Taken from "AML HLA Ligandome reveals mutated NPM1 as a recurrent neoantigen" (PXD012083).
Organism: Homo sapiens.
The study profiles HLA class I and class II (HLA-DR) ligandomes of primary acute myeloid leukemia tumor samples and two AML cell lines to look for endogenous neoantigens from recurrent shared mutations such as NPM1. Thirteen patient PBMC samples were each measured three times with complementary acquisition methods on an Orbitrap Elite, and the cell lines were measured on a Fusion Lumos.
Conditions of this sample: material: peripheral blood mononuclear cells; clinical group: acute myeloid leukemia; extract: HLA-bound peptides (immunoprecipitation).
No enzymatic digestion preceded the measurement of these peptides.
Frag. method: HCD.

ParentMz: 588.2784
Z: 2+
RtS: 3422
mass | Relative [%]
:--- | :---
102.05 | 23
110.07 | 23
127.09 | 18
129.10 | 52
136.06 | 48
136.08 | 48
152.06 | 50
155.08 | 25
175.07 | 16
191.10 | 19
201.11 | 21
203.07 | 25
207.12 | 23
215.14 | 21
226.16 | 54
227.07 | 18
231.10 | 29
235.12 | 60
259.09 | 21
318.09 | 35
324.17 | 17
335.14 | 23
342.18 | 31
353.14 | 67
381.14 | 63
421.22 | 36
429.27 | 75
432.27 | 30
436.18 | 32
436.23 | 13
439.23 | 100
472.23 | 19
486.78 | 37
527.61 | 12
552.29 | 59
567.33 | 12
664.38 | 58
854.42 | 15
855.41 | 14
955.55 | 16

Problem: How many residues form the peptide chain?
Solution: Length: 11 residues.

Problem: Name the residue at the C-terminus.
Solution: Valine, symbol V.

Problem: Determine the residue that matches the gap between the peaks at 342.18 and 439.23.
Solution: The spacing of 97.05 matches proline (P), whose residue mass is 97.05.

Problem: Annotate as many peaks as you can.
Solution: {"110.07": "immonium H", "227.07": "b2", "324.17": "y3-H2O", "342.18": "y3", "353.14": "a4", "381.14": "b4", "421.22": "y4-H2O", "439.23": "y4", "567.33": "y5", "664.38": "y6"}

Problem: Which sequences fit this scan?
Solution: [-17.0265]-QDGPMPKPHSV
Conf.: 99%